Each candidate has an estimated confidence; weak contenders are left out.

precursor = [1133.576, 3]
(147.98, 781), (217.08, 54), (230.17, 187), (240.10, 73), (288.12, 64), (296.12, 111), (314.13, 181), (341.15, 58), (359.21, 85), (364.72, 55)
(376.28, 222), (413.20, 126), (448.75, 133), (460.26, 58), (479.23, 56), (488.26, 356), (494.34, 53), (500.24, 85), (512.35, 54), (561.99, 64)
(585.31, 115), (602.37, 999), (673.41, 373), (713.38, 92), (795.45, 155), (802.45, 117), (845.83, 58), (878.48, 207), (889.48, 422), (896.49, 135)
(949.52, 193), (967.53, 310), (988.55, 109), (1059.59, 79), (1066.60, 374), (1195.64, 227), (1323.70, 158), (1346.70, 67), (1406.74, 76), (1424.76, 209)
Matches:
1) (+229.16)-EEPPLTAVEQTPSEVSEASEAVSEAPEK(+229.16) (confidence 99%)
Modifications: a TMT 6/10/11-plex tag on the N-terminus and a TMT 6/10/11-plex tag on K28; Formula: C140[13C]8H238N32[15N]2O56; Calculated mass: 3397.7030 Da; Observed mass: 3397.706 Da; Residues the ladder does not order: P4-L5, P12-E17, A18-E20, P26-E27
Ion assignments: [(217.08, "SE internal"), (230.17, "cleaved tag"), (288.12, "SEA internal"), (296.12, "PSE-H2O internal"), (314.13, "PSE internal"), (359.21, "b1+"), (376.28, "y1+"), (413.20, "PSEV internal"), (460.26, "a2+"), (488.26, "b2+"), (500.24, "PSEVS internal"), (585.31, "b3+"), (602.37, "y3+"), (673.41, "y4+"), (795.45, "b5+"), (802.45, "y5+"), (878.48, "b6-H2O+"), (889.48, "y6+"), (896.49, "b6+"), (949.52, "b7-H2O+"), (967.53, "b7+"), (988.55, "y7+"), (1059.59, "y8+"), (1066.60, "b8+"), (1195.64, "b9+"), (1323.70, "b10+"), (1346.70, "y11+"), (1406.74, "b11-H2O+"), (1424.76, "b11+")]

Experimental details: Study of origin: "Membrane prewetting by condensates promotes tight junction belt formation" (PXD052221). Organism: Canis lupus familiaris. Time-resolved APEX2 proximity proteomics of ZO-1 in MDCK-II cells after a calcium switch, to follow how tight junction composition changes during belt assembly. Samples are compared with the calcium-depleted state (time zero) using TMT10plex labelling. Cleaved with trypsin. Note that the instrument was Orbitrap Fusion Lumos.